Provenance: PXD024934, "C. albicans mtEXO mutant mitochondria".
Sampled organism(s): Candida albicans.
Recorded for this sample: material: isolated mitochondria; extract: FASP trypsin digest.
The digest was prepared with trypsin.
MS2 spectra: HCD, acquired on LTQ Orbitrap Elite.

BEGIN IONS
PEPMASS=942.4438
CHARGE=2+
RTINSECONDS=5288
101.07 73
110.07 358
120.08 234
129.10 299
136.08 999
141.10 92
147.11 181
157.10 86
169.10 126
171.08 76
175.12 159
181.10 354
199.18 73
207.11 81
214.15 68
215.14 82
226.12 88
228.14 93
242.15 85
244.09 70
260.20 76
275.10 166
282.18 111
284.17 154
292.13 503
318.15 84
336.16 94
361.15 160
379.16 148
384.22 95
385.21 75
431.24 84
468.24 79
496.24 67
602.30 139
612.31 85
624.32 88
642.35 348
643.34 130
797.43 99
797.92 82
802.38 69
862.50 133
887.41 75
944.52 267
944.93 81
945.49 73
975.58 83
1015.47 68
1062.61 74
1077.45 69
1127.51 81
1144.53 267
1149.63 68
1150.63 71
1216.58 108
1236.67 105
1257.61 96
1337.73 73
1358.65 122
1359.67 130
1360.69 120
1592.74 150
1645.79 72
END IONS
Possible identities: {"YQSFTIEQNMPNFHK": "firm, 99%"}
Modified residues: none
Molecular formula: C85H122N22O25S
Theoretical neutral mass: 1882.8672 Da
Bonds covered: 11 of 14
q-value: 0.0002
From protein: Large ribosomal subunit protein mL50 (CAALFM_C112280CA, Q5A3N5)
Location: 68-82
Taxon: Candida albicans
Observed mass: 1882.873 Da
Order not shown by the fragments: Y1-Q2, N9-M10, P11-N12
Peak assignments: 147.11 -> y1 +K | 284.17 -> y2 +H | 431.24 -> y3 +F | 642.35 -> y5 +PN | 887.41 -> y7 +NM | 1015.47 -> y8 +Q | 1144.53 -> y9 +E | 1257.61 -> y10 +I | 1358.65 -> y11 +T | 1592.74 -> y13 +SF | 292.13 -> b2 +YQ | 379.16 -> b3 +S | 129.10 -> y1-H2O | 1127.51 -> y9-NH3 | 275.10 -> b2-NH3 | 361.15 -> b3-H2O | 215.14 -> int(TI) | 318.15 -> int(SFT-H2O) | 336.16 -> int(SFT) | 101.07 -> Q immonium | 110.07 -> H immonium | 120.08 -> F immonium | 136.08 -> Y immonium